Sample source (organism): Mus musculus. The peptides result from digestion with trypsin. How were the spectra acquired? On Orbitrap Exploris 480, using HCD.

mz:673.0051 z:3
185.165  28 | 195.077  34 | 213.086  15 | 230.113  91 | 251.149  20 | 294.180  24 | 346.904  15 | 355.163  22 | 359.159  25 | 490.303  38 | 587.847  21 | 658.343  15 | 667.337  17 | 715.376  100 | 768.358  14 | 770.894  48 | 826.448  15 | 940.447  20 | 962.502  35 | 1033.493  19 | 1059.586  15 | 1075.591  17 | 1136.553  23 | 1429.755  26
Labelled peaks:
  294.180 y2
  490.303 y4
  962.502 y8
  1075.591 y9
  1429.755 y12
  715.376 y12^2+
  230.113 b2
  658.343 y11-NH3^2+
  770.894 y13-NH3^2+
  213.086 b2-NH3
  667.337 precursor-NH3^3+
  251.149 IH internal
  355.163 EQP internal
Call: TQTEQPQEIHYATPVFK (0.90)
Mods: none
Monoisotopic mass: 2015.9953 Da
Intensity explained: 67%
Organism: Mus musculus
Order not fixed by the main ion series: T1-Q2, T3-Q5, P6-E8, H10-T13, P14-V15, F16-K17